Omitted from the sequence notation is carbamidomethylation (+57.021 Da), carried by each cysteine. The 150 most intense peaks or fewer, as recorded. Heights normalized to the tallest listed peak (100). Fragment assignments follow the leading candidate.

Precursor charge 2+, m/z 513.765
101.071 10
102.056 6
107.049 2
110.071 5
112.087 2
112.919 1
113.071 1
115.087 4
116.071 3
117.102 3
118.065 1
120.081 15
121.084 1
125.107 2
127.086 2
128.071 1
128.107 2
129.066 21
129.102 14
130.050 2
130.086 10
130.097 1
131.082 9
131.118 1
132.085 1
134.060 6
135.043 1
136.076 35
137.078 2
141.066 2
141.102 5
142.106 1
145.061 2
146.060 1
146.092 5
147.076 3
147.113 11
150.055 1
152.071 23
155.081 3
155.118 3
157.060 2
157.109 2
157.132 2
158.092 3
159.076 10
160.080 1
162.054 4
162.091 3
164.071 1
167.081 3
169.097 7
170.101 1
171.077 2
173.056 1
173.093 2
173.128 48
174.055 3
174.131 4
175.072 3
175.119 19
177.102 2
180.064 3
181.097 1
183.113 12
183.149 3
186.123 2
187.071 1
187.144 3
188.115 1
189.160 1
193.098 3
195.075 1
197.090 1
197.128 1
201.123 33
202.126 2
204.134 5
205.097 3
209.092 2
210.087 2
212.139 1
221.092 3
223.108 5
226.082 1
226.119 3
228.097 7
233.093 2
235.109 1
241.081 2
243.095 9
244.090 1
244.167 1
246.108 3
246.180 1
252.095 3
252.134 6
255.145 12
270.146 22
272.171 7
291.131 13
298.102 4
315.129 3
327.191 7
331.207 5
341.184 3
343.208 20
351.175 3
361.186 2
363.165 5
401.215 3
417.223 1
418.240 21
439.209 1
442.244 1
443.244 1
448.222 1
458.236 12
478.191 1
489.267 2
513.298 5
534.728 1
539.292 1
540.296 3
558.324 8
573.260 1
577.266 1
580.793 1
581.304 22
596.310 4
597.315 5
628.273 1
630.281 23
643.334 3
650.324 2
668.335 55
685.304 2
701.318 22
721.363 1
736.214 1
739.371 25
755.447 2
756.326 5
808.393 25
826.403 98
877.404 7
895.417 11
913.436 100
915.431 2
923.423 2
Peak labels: 112.087 [immonium R-17]; 131.082 [internal SA-28]; 132.085 [internal SA-28+i]; 136.076 [immonium Y]; 137.078 [immonium Y+i]; 141.066 [internal SA-18]; 145.061 [internal SG]; 147.076 [internal SS-28]; 157.060 [internal SS-18]; 157.109 [y1-18]; 158.092 [y1-17]; 159.076 [internal SA]; 160.080 [internal SA+i]; 173.128 [a2]; 174.131 [a2+i]; 175.072 [internal SS]; 175.119 [y1]; 183.113 [b2-18]; 201.123 [b2]; 202.126 [b2+i]; 228.097 [internal SSA-18]; 246.108 [internal SSA]; 270.146 [b3-18]; 331.207 [y3]; 341.184 [b4-18]; 361.186 [y7-18(2+)]; 401.215 [y4-17]; 418.240 [y4]; 581.304 [y5]; 650.324 [y6-18]; 668.335 [y6]; 721.363 [y7-18]; 739.371 [y7]; 808.393 [y8-18]; 826.403 [y8]; 895.417 [y9-18]; 913.436 [y9]
Proposed peptide: ISSASYSGVR
Confidence in the match: 99%
Modifications: none; Chemical formula: C43H71N13O16; Cleavages seen: 8 of 9; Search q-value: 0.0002; Order not shown by the fragments: G8-V9

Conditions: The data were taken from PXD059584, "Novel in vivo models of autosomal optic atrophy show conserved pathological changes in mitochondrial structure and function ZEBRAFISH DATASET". The sample is from Danio rerio. Protease: trypsin. MS instrument: Q Exactive. Peaks come from MaxQuant's processed lists, in which most multiply charged fragments are given as 1+.